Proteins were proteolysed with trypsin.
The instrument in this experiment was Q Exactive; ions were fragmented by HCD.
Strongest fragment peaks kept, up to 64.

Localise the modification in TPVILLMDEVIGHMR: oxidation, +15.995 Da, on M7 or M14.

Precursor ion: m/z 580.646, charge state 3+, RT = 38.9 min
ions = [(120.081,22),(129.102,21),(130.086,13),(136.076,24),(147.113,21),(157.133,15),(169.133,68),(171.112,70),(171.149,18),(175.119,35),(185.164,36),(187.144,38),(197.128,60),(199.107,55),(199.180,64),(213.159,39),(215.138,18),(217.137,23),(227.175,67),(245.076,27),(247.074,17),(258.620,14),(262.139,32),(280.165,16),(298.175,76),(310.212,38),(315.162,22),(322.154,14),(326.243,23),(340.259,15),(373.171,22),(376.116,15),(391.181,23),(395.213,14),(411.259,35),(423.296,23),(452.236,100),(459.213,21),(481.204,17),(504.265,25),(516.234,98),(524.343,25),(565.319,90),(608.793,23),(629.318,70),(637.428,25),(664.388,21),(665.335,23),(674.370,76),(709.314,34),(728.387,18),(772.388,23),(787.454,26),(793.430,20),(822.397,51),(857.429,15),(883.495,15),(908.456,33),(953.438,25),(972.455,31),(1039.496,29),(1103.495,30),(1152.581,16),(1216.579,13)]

What is seen for y4 at 516.234, y5 at 629.318 and y8 at 972.455 fits M14 and does not fit M7. The site of modification is M14; the peptide is TPVILLMDEVIGHM(ox)R.

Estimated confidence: 0.99
Matched peaks: 452.24 y4-CH4SO, 516.23 y4, 565.32 y5-CH4SO, 298.18 b3, 171.11 a2, 629.32 y5, 199.11 b2, 310.21 internal-PVI, 411.26 b4, 175.12 y1, 908.46 y8-CH4SO, 972.46 y8, 1103.50 y9, 1039.50 y9-CH4SO, 637.43 b6, 524.34 b5, 326.24 internal-VIL, 423.30 internal-PVIL, 665.34 y11²⁺, 608.79 y10²⁺, 315.16 y5²⁺, 664.39 y6-CH4SO, 459.21 y3, 793.43 y7-CH4SO, 728.39 y6, 1152.58 y10-CH4SO, 280.17 b3-H2O, 376.12 internal-MDE, 340.26 internal-ILL, 857.43 y7, 883.50 b8, 395.21 y3-CH4SO, 258.62 y4²⁺, 322.15 y2, 1216.58 y10
Probably co-isolated: VDEHVELMIGLIEDK [z=3] - 147.11 y1, 262.14 y2, 391.18 y3, 481.20 b4, 504.27 y4, 674.37 y6, 709.31 b6, 787.45 y7, 822.40 b7, 953.44 b8